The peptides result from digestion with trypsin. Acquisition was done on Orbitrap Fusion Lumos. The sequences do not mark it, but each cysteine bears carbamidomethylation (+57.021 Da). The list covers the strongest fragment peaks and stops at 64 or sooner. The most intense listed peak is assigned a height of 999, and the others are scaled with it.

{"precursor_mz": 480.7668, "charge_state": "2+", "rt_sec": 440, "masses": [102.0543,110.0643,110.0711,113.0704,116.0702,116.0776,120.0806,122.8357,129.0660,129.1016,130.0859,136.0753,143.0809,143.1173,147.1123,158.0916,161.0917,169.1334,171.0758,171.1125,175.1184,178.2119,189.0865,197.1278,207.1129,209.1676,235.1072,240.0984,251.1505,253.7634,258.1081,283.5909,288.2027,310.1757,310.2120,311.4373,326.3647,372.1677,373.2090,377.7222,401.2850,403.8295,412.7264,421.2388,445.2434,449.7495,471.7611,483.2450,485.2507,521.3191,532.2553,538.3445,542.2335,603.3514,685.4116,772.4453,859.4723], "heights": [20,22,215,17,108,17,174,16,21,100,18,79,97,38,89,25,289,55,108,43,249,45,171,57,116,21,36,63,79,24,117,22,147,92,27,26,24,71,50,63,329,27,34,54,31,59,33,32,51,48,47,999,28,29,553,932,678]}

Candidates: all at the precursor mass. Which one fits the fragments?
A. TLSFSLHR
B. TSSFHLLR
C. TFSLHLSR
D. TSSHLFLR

It is B, TSSFHLLR. In terms of matched b and y ions, the counts are 2 for A, 8 for B, 2 for C and 6 for D.

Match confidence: secure, 99%
Peak assignments: {"538.3445": "y4", "772.4453": "y6", "859.4723": "y7", "685.4116": "y5", "401.2850": "y3", "161.0917": "a2", "175.1184": "y1", "110.0711": "immonium H", "120.0806": "immonium F", "189.0865": "b2", "288.2027": "y2", "258.1081": "b3-H2O", "207.1129": "int SF-CO", "171.0758": "b2-H2O", "251.1505": "int HL", "372.1677": "int SFH", "377.7222": "y6-H2O²⁺", "421.2388": "y7-H2O²⁺", "485.2507": "int SFHL", "521.3191": "y4-NH3", "235.1072": "int SF", "471.7611": "precursor-H2O²⁺", "542.2335": "b5-H2O", "158.0916": "y1-NH3"}